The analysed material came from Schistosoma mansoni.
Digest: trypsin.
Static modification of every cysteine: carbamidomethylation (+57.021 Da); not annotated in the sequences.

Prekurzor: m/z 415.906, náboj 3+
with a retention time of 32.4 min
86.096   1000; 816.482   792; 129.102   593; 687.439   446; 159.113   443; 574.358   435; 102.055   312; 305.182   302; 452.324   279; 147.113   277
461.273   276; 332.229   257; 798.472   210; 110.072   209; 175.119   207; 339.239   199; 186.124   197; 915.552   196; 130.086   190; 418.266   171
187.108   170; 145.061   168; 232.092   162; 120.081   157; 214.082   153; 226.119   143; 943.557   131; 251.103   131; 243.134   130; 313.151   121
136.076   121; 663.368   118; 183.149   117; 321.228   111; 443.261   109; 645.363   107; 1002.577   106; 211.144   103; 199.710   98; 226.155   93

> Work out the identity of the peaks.
* 86.096 = L/I immonium
* 102.055 = E immonium
* 129.102 = y1-H2O
* 130.086 = y1-NH3
* 145.061 = SG internal
* 147.113 = y1
* 159.113 = a2
* 186.124 = GK internal
* 187.108 = b2
* 214.082 = SGS-H2O internal
* 226.119 = b3-H2O
* 232.092 = SGS internal
* 243.134 = EL internal
* 313.151 = b4-H2O
* 332.229 = y3
* 443.261 = y4-H2O
* 461.273 = y4
* 574.358 = y5
* 687.439 = y6
* 798.472 = y7-H2O
* 816.482 = y7
* 915.552 = y8
* 1002.577 = y9

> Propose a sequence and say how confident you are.
#1 VSGSVELLEGKK (high, 99%)

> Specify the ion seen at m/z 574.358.
The signal at m/z 574.358 is annotated y5: the last 5 residues (LEGKK), charge 1+.

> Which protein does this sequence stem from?
Uncharacterized protein (A0A5K4EAW1), residues 523 to 534; the same sequence is also encoded elsewhere (other genes: 1).